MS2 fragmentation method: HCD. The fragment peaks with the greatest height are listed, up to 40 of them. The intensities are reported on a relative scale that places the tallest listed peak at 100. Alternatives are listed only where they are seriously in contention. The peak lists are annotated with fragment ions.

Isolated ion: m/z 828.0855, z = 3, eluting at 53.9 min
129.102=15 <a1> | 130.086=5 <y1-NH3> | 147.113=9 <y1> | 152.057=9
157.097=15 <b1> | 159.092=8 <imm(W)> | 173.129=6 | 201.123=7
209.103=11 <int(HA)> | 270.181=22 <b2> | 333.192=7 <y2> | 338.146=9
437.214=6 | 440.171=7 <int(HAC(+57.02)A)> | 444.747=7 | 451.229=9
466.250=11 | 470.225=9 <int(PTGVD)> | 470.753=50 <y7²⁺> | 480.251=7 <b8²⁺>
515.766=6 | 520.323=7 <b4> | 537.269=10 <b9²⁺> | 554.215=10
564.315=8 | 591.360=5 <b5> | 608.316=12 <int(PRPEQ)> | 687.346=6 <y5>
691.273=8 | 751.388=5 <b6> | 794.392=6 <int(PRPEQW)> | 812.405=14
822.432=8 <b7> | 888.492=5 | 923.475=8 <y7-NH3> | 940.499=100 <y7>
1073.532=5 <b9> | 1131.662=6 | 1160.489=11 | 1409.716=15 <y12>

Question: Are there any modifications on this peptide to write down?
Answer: Yes. Modification(s): carbamylation on the N-terminus and carbamidomethylation on C6.

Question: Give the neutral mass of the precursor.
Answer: Multiplying (m/z − 1.00728) by 3 gives a neutral mass of 2481.235 Da.

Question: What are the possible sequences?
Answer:
  (+43.01)-LLLHAC(+57.02)AHNPTGVDPRPEQWK [99%]

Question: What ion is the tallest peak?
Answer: m/z 940.499 corresponds to y7, i.e. the last 7 residues (PRPEQWK), charge 1+.

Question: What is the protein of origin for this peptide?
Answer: Aspartate aminotransferase, mitochondrial (GOT2, P00505), residues 207 to 227.